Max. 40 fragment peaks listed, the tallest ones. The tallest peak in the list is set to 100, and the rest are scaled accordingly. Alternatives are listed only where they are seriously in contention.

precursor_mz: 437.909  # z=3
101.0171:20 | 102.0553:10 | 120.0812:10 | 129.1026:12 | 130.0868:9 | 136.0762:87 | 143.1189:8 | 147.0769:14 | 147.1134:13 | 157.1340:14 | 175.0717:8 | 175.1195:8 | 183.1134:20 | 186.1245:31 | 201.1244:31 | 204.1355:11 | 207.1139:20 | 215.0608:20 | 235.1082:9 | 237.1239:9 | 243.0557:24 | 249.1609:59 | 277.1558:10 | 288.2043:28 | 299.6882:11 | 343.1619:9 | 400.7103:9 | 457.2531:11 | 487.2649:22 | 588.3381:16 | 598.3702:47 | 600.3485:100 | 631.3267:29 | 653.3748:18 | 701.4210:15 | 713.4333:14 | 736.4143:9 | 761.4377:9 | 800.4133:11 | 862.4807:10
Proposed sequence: EVVALM(ox)GAHALGK
Reliability: 90%
PTMs: oxidation on M6
From protein: Cytochrome c peroxidase, mitochondrial (CCP1, P00431)
Order taken from the database: E1-A4, G7-L11
Assigned peaks: 147.1134 y1 | 204.1355 y2 | 653.3748 y7 | 800.4133 y8 | 400.7103 y8^2+ | 457.2531 y9^2+ | 129.1026 y1-18 | 130.0868 y1-17 | 186.1245 y2-18 | 736.4143 y8-64 | 102.0553 a1 | 201.1244 a2

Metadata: The sample material stems from Saccharomyces cerevisiae. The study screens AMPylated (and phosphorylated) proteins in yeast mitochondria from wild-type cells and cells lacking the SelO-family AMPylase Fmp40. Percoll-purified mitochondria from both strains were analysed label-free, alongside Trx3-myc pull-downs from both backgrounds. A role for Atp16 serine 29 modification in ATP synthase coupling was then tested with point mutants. The sample: material: mitochondria; genotype: fmp40 deletion; method: Orbitrap Exploris 480, DDA positive mode. Digest: trypsin. Fragmented using HCD.